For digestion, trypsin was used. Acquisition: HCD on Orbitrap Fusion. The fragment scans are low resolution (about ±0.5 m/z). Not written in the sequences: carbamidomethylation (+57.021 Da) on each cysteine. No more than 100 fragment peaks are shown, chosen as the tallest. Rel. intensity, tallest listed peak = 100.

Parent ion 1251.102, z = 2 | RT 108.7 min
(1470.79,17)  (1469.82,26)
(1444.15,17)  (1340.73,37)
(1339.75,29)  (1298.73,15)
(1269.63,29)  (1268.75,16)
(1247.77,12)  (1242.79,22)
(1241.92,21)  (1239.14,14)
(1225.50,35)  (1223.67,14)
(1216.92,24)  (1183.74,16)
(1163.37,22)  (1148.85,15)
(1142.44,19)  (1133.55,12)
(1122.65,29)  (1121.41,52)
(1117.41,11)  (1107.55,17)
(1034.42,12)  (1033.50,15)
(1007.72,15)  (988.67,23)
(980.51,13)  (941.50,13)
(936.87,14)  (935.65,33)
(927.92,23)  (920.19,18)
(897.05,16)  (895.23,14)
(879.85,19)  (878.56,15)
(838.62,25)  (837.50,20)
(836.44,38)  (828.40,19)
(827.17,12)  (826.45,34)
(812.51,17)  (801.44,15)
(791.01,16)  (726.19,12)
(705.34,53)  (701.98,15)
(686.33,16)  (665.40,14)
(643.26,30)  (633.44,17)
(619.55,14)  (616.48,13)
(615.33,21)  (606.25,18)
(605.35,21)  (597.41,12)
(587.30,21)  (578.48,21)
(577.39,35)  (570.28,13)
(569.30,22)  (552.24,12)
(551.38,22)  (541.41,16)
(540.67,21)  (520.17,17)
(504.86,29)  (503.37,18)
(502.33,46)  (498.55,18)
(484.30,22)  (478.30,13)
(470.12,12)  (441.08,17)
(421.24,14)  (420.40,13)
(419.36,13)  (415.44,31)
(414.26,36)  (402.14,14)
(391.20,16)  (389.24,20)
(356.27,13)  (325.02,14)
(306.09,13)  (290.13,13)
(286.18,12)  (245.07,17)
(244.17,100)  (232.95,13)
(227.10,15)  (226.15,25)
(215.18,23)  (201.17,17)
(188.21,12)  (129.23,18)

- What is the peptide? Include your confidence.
  TLTGM(+15.99)IADDVEAFDAVMGAYGLPK - 0.99

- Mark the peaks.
  215.18 = b2+, 226.15 = y2-H2O+, 244.17 = y2+, 414.26 = y4+, 502.33 = b5-H2O+, 503.37 = b5-H2O+ M+1, 520.17 = b5+, 577.39 = y5+, 605.35 = a6+, 615.33 = b6-H2O+, 633.44 = b6+, 686.33 = b7-H2O+, 705.34 = y7+, 801.44 = b8-H2O+, 836.44 = y8+, 837.50 = y8+ M+1, 935.65 = y9+, 1033.50 = b10+, 1034.42 = b10+ M+1, 1121.41 = y11+, 1268.75 = y12+, 1339.75 = y13+

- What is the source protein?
  Methenyltetrahydrofolate cyclohydrolase (BK022_03810, A0A1S1P9A3), residues 71 to 94 (shared; other genes: 2).

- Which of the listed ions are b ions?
  b2, b5, b6 and b10.